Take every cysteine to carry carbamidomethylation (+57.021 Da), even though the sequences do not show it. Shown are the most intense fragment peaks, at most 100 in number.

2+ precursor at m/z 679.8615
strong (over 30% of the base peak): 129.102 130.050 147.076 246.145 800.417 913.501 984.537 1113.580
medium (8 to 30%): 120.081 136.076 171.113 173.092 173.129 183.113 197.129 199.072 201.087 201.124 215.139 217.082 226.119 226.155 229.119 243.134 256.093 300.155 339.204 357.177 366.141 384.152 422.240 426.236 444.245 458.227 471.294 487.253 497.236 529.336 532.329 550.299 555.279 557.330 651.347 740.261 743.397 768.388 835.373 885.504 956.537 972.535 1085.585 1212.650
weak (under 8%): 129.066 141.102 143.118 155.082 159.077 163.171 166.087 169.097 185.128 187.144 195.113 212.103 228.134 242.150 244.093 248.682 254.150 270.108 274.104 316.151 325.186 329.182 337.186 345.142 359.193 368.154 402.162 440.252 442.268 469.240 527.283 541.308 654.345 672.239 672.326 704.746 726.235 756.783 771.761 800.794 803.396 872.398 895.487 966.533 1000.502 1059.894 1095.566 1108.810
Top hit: KLSDIGEGIAEVQ
Conf.: 0.99
Elemental formula: C58H99N15O22
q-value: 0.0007
Neutral mass: 1357.708 Da
Order taken from the database: K1-D4, G6-E7
Fragment ions: y1 147.076, y2 246.145, b4 444.245, b5 557.330, b7 743.397, b8 800.417, b9 913.501, b10 984.537, b11 1113.580, b12 1212.650, y1-H2O 129.066, y1-NH3 130.050, y2-H2O 228.134, y2-NH3 229.119, y3-H2O 357.177, b4-H2O 426.236, b9-H2O 895.487, b10-H2O 966.533, b11-H2O 1095.566, a5 529.336, a9 885.504, a10 956.537, a11 1085.585, GIA internal 242.150, GEG internal 244.093, IGE internal 300.155, LSD internal 316.151

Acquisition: The specimen is from Caenorhabditis elegans. The sample: strain: syp-4::ha(ie29); gfp::cosa-1(meIs8); genotype: HA-tagged SYP-4, GFP-tagged COSA-1; material: meiotic nuclei from germline; time: young adult (48 hours after L1); medium: peptone-enriched nematode growth medium with E. coli OP50; treatment: bait: anti-HA antibody (SYP-4::HA); extract: anti-HA immunoprecipitation, in-gel digestion. Cleaved with chymotrypsin.